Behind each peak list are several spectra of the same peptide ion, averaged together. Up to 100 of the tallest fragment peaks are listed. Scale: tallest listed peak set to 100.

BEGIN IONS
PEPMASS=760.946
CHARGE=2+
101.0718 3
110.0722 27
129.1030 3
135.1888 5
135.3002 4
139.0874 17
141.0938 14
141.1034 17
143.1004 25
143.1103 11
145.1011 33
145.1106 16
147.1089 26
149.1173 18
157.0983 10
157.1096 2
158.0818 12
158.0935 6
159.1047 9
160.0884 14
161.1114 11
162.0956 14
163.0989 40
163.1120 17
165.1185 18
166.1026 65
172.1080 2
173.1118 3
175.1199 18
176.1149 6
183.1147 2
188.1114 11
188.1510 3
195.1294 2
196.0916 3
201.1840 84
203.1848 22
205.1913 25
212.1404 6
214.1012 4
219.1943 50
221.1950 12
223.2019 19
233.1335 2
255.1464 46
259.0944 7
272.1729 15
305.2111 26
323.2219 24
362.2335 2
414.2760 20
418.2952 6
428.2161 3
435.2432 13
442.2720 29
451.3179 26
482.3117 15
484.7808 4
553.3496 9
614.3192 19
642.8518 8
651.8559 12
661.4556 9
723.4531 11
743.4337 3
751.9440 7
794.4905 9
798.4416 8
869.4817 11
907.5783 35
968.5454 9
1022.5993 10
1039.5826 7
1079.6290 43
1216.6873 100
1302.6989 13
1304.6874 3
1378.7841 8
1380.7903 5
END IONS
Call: [+304.2054]-HGDLAAVAPLPR
Confidence: 0.99
Modified residues: an iTRAQ 8-plex tag on the N-terminus | Chemical formula: C61[13C]7H113N20[15N]O18 | Share of listed intensity explained: 31% | Cleavages seen: 10 of 11
Peaks accounted for: 110.07 (imm H), 157.11 (y1-H2O), 158.09 (y1-NH3), 175.12 (y1), 255.15 (y2-NH3), 272.17 (y2), 305.21 (tag ion), 362.23 (y7++), 414.28 (a1), 435.24 (b6++), 442.27 (b1), 482.31 (y4), 484.78 (b7++), 553.35 (y5), 614.32 (b3), 723.45 (y7), 751.94 (precursor-H2O++), 794.49 (y8), 798.44 (b5), 869.48 (b6), 907.58 (y9), 968.55 (b7), 1022.60 (y10), 1039.58 (b8), 1079.63 (y11)

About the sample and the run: This sample is of Escherichia coli origin. Fragmentation type: HCD.